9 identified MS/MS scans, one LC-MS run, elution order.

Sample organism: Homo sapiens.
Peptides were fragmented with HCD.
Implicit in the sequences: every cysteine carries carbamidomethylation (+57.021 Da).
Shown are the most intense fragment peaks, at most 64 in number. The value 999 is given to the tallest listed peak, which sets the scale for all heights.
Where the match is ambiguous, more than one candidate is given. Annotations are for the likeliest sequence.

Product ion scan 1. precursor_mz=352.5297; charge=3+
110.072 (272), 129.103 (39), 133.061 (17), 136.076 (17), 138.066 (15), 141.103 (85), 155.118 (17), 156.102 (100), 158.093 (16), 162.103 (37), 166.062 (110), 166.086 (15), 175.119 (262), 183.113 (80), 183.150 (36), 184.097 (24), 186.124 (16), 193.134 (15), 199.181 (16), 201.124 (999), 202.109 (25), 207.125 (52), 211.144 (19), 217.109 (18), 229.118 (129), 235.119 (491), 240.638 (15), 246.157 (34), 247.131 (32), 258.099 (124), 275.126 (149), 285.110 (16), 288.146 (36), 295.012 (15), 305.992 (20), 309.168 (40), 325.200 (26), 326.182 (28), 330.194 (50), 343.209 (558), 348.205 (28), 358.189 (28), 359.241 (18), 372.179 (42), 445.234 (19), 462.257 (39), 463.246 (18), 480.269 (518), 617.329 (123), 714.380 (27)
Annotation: 175.12 (y1); 246.16 (y2); 343.21 (y3); 480.27 (y4); 240.64 (y4^2+); 617.33 (y5); 309.17 (y5^2+); 714.38 (y6); 229.12 (b2); 158.09 (y1-17); 325.20 (y3-18); 326.18 (y3-17); 462.26 (y4-18); 463.25 (y4-17); 201.12 (a2); 183.15 (internal-LP-28); 207.13 (internal-PH-28); 211.14 (internal-LP); 235.12 (internal-PH); 247.13 (internal-HH-28); 275.13 (internal-HH); 348.21 (internal-LPH); 372.18 (internal-PHH); 110.07 (imm(H))
Best candidate: N[Deamidated]ILPHHPAR (0.99)

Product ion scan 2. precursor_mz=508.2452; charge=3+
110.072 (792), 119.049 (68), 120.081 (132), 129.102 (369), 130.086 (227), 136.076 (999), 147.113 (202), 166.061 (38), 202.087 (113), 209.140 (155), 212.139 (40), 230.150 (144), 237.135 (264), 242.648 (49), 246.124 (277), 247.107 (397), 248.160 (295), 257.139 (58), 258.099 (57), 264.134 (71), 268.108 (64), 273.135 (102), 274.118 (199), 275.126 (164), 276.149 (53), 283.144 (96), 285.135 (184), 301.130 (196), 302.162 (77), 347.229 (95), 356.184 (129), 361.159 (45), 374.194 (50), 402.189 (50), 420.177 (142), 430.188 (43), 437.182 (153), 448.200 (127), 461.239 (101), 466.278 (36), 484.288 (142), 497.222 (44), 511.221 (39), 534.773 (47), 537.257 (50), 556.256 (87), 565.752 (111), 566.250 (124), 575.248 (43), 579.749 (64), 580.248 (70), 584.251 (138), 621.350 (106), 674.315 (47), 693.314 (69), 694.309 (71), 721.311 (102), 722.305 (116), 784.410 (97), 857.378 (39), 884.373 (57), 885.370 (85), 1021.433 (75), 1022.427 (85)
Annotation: 147.11 (y1); 248.16 (y2); 347.23 (y3); 484.29 (y4); 242.65 (y4^2+); 621.35 (y5); 784.41 (y6); 461.24 (y7^2+); 534.77 (y8^2+); 129.10 (y1-18); 130.09 (y1-17); 230.15 (y2-18); 466.28 (y4-18); 274.12 (b2-18); 437.18 (b3-18); 584.25 (b4-18); 721.31 (b5-18); 361.16 (b5-18^2+); 884.37 (b6-18); 1021.43 (b7-18); 511.22 (b7-18^2+); 579.75 (b8-18^2+); 264.13 (a2); 209.14 (internal-HV-28); 237.14 (internal-HV); 257.14 (internal-FH-28); 273.14 (internal-HY-28); 275.13 (internal-HH); 285.14 (internal-FH); 301.13 (internal-HY); 374.19 (internal-HHV); 448.20 (internal-YFH); 537.26 (internal-YHHV); 575.25 (internal-HYHH); 110.07 (imm(H)); 120.08 (imm(F)); 136.08 (imm(Y)); 580.25 (b8-18^2+ isotope)
Best candidate: QYYFHYHHVTK (0.99)

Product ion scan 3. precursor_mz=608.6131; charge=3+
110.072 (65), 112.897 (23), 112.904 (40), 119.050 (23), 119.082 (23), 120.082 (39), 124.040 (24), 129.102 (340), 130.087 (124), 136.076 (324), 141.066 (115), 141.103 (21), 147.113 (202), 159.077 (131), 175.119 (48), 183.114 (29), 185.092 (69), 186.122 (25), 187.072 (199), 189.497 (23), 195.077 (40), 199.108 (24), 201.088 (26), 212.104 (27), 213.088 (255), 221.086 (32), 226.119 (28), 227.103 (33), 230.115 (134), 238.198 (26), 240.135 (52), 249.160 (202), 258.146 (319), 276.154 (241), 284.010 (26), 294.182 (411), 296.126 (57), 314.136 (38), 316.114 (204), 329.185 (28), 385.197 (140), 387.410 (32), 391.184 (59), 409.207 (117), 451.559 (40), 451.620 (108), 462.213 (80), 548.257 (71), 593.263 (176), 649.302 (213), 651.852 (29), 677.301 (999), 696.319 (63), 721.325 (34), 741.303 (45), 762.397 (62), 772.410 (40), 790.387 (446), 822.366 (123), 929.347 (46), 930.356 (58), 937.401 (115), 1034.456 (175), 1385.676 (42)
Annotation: 147.11 (y1); 276.15 (y2); 391.18 (y3); 462.21 (y4); 593.26 (y5); 721.33 (y6); 822.37 (y7); 937.40 (y8); 1034.46 (y9); 385.20 (b3); 548.26 (b4); 677.30 (b5); 790.39 (b6); 129.10 (y1-18); 130.09 (y1-17); 258.15 (y2-18); 762.40 (a6); 159.08 (internal-AD-28); 185.09 (internal-PD-28); 187.07 (internal-AD); 212.10 (internal-TQ-18); 213.09 (internal-PD); 230.12 (internal-TQ); 296.13 (internal-PDT-18); 314.14 (internal-PDT); 316.11 (internal-ADE); 136.08 (imm(Y))
Best candidate: NNRYEIPDTQMADEK (0.99)

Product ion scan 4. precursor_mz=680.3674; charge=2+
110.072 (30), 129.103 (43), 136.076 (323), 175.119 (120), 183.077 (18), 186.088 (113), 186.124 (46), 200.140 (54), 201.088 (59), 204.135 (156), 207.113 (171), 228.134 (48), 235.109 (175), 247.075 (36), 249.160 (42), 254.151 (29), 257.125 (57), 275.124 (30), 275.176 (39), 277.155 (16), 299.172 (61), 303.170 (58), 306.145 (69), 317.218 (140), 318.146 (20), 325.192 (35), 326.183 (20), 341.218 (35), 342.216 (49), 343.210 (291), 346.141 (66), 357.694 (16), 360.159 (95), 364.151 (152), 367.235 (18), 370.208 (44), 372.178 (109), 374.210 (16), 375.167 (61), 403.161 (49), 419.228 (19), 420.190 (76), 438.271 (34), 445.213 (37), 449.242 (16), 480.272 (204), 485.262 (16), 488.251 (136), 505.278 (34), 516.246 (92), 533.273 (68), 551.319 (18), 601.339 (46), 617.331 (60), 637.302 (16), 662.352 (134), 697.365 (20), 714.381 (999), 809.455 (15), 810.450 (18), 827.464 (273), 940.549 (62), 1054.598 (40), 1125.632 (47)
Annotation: 175.12 (y1); 343.21 (y3); 480.27 (y4); 617.33 (y5); 714.38 (y6); 357.69 (y6^2+); 827.46 (y7); 940.55 (y8); 1054.60 (y9); 1125.63 (y10); 235.11 (b2); 306.15 (b3); 420.19 (b4); 533.27 (b5); 326.18 (y3-17); 403.16 (b4-17); 516.25 (b5-17); 207.11 (a2); 505.28 (a5); 186.09 (internal-AN); 200.14 (internal-NI-28); 228.13 (internal-NI); 257.13 (internal-AAN); 275.12 (internal-HH); 299.17 (internal-ANI); 341.22 (internal-NIL); 370.21 (internal-AANI); 372.18 (internal-PHH); 438.27 (internal-NILP); 485.26 (internal-LPHH); 110.07 (imm(H)); 136.08 (imm(Y))
Best candidate: YAANILPHHPAR (0.99)

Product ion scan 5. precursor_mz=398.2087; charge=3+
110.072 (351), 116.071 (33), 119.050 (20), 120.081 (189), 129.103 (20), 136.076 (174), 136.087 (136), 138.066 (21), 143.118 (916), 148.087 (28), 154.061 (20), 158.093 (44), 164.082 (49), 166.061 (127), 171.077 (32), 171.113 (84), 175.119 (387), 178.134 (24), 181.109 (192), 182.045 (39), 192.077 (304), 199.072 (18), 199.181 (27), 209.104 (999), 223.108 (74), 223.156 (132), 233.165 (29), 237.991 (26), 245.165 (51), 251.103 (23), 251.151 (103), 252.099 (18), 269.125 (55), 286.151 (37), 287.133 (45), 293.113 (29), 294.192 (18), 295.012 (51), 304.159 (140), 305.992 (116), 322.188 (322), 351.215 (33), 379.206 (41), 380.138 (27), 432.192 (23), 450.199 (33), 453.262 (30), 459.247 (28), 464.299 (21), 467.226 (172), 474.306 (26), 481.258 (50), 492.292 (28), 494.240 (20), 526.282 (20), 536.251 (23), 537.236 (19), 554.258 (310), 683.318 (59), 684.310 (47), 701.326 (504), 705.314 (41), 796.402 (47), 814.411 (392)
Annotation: 175.12 (y1); 304.16 (y2); 467.23 (y3); 554.26 (y4); 701.33 (y5); 814.41 (y6); 171.11 (b2); 379.21 (b4); 492.29 (b5); 158.09 (y1-17); 286.15 (y2-18); 287.13 (y2-17); 450.20 (y3-17); 536.25 (y4-18); 537.24 (y4-17); 683.32 (y5-18); 796.40 (y6-18); 143.12 (a2); 351.22 (a4); 464.30 (a5); 181.11 (internal-AH-28); 209.10 (internal-AH); 223.11 (internal-SY-28); 223.16 (internal-HI-28); 251.10 (internal-SY); 251.15 (internal-HI); 293.11 (internal-YE); 322.19 (internal-LAH); 110.07 (imm(H)); 120.08 (imm(F)); 136.08 (imm(Y))
Best candidate: GLAHIFSYER (0.99)

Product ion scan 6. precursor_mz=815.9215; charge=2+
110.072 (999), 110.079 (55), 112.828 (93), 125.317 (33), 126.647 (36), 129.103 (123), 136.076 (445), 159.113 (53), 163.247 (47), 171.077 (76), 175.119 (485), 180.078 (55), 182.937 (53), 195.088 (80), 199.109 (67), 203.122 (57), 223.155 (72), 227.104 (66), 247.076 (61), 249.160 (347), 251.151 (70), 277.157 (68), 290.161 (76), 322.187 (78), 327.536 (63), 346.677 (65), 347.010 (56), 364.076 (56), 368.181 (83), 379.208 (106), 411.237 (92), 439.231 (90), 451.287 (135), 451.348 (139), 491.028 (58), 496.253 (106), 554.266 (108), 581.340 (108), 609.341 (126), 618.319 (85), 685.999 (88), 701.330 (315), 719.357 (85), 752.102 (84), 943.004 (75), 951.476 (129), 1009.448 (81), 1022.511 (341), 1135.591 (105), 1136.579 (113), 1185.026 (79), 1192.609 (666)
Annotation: 175.12 (y1); 554.27 (y4); 701.33 (y5); 951.48 (y7); 1022.51 (y8); 1135.59 (y9); 1192.61 (y10); 439.23 (b4); 496.25 (b5); 609.34 (b6); 171.08 (b2-18); 411.24 (a4); 581.34 (a6); 195.09 (internal-HG); 223.16 (internal-LH-28); 251.15 (internal-LH); 322.19 (internal-LAH); 379.21 (internal-HGLA); 110.07 (imm(H)); 136.08 (imm(Y))
Best candidate: STLHGLAHIFSYER (0.99)

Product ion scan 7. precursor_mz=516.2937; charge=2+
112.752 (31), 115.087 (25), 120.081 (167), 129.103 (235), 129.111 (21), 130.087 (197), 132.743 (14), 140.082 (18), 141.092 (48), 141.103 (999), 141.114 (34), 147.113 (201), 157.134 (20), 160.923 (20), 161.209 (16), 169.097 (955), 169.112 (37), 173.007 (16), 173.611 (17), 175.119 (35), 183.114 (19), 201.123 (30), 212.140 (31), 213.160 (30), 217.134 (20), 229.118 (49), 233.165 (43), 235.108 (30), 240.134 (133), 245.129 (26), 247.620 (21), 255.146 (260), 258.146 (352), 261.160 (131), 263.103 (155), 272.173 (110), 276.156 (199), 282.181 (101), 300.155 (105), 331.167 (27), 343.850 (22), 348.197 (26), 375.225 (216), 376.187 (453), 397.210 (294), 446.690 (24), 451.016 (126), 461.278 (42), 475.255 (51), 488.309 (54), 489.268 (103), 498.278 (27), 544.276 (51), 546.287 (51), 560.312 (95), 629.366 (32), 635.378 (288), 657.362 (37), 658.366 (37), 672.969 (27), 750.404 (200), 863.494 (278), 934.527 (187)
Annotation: 147.11 (y1); 276.16 (y2); 375.23 (y3); 488.31 (y4); 635.38 (y5); 750.40 (y6); 863.49 (y7); 934.53 (y8); 169.10 (b2); 282.18 (b3); 397.21 (b4); 544.28 (b5); 657.36 (b6); 129.10 (y1-18); 130.09 (y1-17); 258.15 (y2-18); 141.10 (a2); 629.37 (a6); 201.12 (internal-LD-28); 213.16 (internal-LV); 229.12 (internal-LD); 233.17 (internal-FL-28); 235.11 (internal-DF-28); 261.16 (internal-FL); 263.10 (internal-DF); 300.16 (internal-ALD); 376.19 (internal-LDF); 475.26 (internal-DFLV); 120.08 (imm(F))
Best candidate: PALDFLVEK (0.99)

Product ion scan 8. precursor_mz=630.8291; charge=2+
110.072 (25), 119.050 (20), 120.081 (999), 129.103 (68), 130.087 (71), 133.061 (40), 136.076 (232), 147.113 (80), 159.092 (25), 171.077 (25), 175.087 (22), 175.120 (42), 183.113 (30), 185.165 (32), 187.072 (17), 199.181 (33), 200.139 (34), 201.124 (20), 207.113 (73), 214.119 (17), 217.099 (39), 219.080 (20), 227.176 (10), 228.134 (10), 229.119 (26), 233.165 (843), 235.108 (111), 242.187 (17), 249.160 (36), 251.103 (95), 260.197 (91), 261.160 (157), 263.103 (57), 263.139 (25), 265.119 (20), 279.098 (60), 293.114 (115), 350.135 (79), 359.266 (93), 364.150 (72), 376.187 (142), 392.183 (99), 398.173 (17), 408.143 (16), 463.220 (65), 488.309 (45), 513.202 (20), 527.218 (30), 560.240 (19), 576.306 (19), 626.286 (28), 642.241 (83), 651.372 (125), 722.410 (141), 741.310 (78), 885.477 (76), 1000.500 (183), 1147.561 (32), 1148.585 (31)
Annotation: 147.11 (y1); 260.20 (y2); 359.27 (y3); 488.31 (y4); 651.37 (y5); 722.41 (y6); 885.48 (y7); 1000.50 (y8); 1147.56 (y9); 261.16 (b2); 376.19 (b3); 129.10 (y1-18); 130.09 (y1-17); 242.19 (y2-18); 233.17 (a2); 201.12 (internal-EV-28); 207.11 (internal-YA-28); 229.12 (internal-EV); 235.11 (internal-YA); 251.10 (internal-DY-28); 263.10 (internal-FD); 265.12 (internal-YE-28); 279.10 (internal-DY); 293.11 (internal-YE); 350.14 (internal-DYA); 364.15 (internal-AYE); 392.18 (internal-YEV); 398.17 (internal-YAY); 463.22 (internal-AYEV); 513.20 (internal-DYAY); 527.22 (internal-YAYE); 120.08 (imm(F)); 136.08 (imm(Y))
Best candidate: LFDYAYEVIK (0.99)

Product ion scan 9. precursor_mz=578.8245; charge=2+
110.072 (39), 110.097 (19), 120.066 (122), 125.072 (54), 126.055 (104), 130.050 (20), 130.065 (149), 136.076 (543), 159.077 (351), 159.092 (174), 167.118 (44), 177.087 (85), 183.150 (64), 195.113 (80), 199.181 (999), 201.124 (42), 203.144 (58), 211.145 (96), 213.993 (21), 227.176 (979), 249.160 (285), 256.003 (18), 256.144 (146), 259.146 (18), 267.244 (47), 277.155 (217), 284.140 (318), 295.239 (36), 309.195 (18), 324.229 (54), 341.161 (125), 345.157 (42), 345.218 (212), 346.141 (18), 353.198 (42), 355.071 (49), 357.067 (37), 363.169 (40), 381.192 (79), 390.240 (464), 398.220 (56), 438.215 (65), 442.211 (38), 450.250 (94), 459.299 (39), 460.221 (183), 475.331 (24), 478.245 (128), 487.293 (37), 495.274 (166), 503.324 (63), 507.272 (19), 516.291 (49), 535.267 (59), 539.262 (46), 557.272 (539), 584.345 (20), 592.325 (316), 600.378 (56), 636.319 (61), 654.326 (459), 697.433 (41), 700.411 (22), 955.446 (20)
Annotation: 120.07 (y1); 177.09 (y2); 363.17 (y3); 460.22 (y4); 557.27 (y5); 654.33 (y6); 227.18 (b2); 390.24 (b3); 503.32 (b4); 600.38 (b5); 697.43 (b6); 159.08 (y2-18); 345.16 (y3-18); 442.21 (y4-18); 539.26 (y5-18); 636.32 (y6-18); 199.18 (a2); 475.33 (a4); 167.12 (internal-PP-28); 183.15 (internal-LP-28); 195.11 (internal-PP); 211.15 (internal-LP); 249.16 (internal-IY-28); 256.14 (internal-PW-28); 277.16 (internal-IY); 284.14 (internal-PW); 341.16 (internal-PWG); 381.19 (internal-PPW); 438.22 (internal-PPWG); 478.25 (internal-PPPW); 487.29 (internal-IYLP); 535.27 (internal-PPPWG); 136.08 (imm(Y)); 159.09 (imm(W))
Best candidate: LIYLPPPWGT (0.99)